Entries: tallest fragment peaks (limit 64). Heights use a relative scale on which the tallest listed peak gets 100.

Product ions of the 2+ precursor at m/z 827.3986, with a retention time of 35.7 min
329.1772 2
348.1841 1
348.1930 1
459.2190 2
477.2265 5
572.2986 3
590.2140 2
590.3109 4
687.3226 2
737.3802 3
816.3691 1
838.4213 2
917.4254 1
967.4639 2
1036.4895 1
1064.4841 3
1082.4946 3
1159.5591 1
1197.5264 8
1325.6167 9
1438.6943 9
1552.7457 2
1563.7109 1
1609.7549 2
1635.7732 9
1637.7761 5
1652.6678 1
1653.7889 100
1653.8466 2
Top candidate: TNLKDDETFIESNK
Match probability: 0.99
Other contenders: none
Chemical formula: C70H112N18O28; Calculated monoisotopic mass: 1652.7893 Da; Precursor mass error: -4.0 ppm; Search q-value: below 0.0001; Order not shown by the fragments: S12-K14
Assignments:
ion	m/z
b3	329.1772
y3	348.1841
b8^2	459.2190
y4	477.2265
b5	572.2986
y5	590.3109
b6	687.3226
y6	737.3802
b7	816.3691
y7	838.4213
b8	917.4254
y8	967.4639
a9	1036.4895
b9	1064.4841
y9	1082.4946
b10-H2O	1159.5591
y10	1197.5264
y11	1325.6167
y12	1438.6943
y13	1552.7457
precursor	1653.7889

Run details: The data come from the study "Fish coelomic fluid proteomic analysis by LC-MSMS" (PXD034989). Digested with trypsin. Acquired on timsTOF Pro.